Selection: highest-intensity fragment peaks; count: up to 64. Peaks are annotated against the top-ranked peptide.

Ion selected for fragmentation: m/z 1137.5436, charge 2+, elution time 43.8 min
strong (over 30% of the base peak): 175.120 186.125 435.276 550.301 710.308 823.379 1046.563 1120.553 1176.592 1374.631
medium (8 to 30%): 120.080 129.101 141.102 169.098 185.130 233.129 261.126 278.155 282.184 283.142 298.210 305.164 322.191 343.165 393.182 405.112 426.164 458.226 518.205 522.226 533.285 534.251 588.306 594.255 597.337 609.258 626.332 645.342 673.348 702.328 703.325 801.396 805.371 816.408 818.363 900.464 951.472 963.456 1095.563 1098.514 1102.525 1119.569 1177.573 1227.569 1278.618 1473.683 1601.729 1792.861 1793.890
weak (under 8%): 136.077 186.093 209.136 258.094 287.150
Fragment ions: 120.080 is F immonium, 261.126 is y_2-NH3, 278.155 is y_2, 282.184 is b_2-NH3, 393.182 is y_3, 522.226 is y_4, 609.258 is y_5, 710.308 is y_6, 801.396 is b_6, 805.371 is y_7-H2O, 823.379 is y_7, 900.464 is b_7, 1098.514 is y_9, 1176.592 is b_9, 1227.569 is y_10, 1374.631 is y_11, 1473.683 is y_12
Proposed sequence: IK[+57.0215]ENMQVFEFQLTSEDMK (0.65); [+57.0215]-IKENMQVFEFQLTSEDMK (0.10)
The doubt is over which residue is modified.
Precursor neutral mass: 2273.073 Da

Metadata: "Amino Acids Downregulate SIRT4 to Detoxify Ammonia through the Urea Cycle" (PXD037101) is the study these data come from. organism=Mus musculus. Conditions of this sample: material: liver; extract: carbamyl-lysine peptide immunoenrichment. The digestion used trypsin. The fragmentation method was HCD, and the measurements were made on Orbitrap Fusion Lumos.